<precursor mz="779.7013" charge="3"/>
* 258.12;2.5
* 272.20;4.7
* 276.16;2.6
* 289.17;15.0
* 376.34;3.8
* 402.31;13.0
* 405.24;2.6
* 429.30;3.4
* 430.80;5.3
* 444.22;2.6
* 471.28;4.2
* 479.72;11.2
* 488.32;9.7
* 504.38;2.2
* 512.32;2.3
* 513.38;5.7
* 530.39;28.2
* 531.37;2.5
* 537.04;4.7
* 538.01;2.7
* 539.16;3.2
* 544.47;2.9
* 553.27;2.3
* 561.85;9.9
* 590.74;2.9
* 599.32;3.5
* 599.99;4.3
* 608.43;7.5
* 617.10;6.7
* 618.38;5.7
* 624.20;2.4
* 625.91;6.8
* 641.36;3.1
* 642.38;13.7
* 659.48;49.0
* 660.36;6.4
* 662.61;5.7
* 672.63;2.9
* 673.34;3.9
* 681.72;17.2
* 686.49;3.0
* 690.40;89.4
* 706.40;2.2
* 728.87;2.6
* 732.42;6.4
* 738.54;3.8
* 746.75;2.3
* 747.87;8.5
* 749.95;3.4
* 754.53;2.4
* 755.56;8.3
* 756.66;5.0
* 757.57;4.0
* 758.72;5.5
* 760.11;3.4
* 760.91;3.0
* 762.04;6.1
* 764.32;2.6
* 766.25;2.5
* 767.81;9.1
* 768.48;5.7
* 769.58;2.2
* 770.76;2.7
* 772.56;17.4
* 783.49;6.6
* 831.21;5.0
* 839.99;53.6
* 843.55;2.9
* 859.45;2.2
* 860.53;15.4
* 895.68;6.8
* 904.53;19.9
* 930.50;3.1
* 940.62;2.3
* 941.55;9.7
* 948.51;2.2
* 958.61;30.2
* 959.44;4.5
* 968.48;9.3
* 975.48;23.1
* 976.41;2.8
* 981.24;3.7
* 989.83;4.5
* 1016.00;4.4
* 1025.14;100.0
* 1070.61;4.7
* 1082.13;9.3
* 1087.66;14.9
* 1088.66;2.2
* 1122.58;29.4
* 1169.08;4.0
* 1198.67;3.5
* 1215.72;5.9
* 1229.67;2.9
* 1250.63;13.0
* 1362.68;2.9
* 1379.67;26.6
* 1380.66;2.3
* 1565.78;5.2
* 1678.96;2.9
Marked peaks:
272.20 y2-NH3
289.17 y2
402.31 y3
488.32 b6^2+
504.38 b2
513.38 y4-NH3
530.39 y4
531.37 y4 isotope
544.47 y8^2+
561.85 b7^2+
608.43 y9^2+
618.38 b3
625.91 b8^2+
642.38 y5-NH3
659.48 y5
660.36 y5 isotope
681.72 y10^2+ or b9-H2O^2+
690.40 b9^2+
732.42 b4
754.53 y6-H2O
755.56 y6-NH3
756.66 y6-NH3 isotope
772.56 y6
783.49 b10^2+
839.99 b11^2+
860.53 b5 or y13^2+
904.53 b12^2+
940.62 y7-H2O
941.55 y7-NH3
958.61 y7
959.44 y7 isotope
968.48 b13^2+
975.48 b6
976.41 b6 isotope
1025.14 b14^2+
1070.61 y8-NH3
1082.13 b15^2+
1087.66 y8
1088.66 y8 isotope
1122.58 b7
1198.67 y9-NH3
1215.72 y9
1250.63 b8
1379.67 b9
1380.66 b9 isotope
1565.78 b10
1678.96 b11
Leading candidate: (tmt)-C(cam)NNNQDFQEWLEQLNR
Probability: 0.99
Next best: nothing close
Mods: a TMT 6/10/11-plex tag on the N-terminus and carbamidomethylation on C1
Elemental formula: C96[13C]4H150N29[15N]O33S
Monoisotopic mass: 2336.0807 Da
Share of listed intensity explained: 78%
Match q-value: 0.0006
Protein's organism: Homo sapiens
Measured neutral mass: 2336.082 Da
Specificity: one end was not made by the enzyme

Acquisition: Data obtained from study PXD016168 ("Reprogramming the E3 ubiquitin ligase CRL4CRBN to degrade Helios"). Organism of origin: Homo sapiens. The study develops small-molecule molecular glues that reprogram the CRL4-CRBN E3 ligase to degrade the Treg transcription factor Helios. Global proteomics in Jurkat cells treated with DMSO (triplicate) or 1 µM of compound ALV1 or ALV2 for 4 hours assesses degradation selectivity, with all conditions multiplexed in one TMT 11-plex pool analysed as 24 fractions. Sample details: run type: fraction series; strain: Jurkat; material: cells; health: T-cell acute lymphoblastic leukemia cell line; time: 4 hours; tmt channels: vehicle (DMSO) x3, ALV1 1 µM, ALV2 1 µM; fraction: 20. The sample was digested using trypsin. Instrument used: Orbitrap Fusion Lumos. Fragmentation used: CID. MS2 resolution: low (0.5 m/z tolerance).